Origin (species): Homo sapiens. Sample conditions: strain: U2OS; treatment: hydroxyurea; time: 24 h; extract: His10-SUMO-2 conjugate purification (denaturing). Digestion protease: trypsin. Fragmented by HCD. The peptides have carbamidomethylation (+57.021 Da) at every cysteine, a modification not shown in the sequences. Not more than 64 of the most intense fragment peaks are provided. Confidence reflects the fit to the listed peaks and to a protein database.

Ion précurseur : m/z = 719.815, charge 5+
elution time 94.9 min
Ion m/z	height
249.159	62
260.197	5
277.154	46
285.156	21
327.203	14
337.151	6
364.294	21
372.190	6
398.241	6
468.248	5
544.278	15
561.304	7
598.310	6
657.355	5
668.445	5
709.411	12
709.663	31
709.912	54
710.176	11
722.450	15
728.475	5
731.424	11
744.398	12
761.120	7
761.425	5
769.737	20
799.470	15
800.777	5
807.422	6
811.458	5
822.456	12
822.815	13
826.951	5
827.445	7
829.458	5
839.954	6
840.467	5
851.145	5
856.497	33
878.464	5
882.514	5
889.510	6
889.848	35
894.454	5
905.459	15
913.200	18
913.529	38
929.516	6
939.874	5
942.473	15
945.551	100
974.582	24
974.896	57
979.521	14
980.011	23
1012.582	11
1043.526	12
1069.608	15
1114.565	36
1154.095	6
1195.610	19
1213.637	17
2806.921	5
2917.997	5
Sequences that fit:
1. LYIGNLSPAVTADDLRQLFGDRKLPLAGQVLLK - 90%
PTMs: none; Calculated monoisotopic mass: 3594.0297 Da; Backbone bonds with an ion: 11 of 32; Protein: Insulin-like growth factor 2 mRNA-binding protein 2 (IGF2BP2, Q9Y6M1); Protein's organism: Homo sapiens; Observed mass: 3594.039 Da; Order not shown by the fragments: L1-Y2, I3-N5, L6-S7, A12-D14, L15-D21, R22-L26, A27-L31, L32-K33
Marked peaks: 249.159 a2; 260.197 y2; 277.154 b2; 285.156 IGN internal; 372.190 GNLS internal; 398.241 IGNL internal; 544.278 b5-17; 561.304 b5; 657.355 b6-17; 668.445 y12^2; 722.450 y19^3; 728.475 y7; 744.398 b7-17; 761.425 b7; 822.815 y22^3; 840.467 b8-18; 856.497 y23^3; 889.510 y24^3; 913.200 y25^3; 913.529 y25^3+i; 929.516 b9; 945.551 y26^3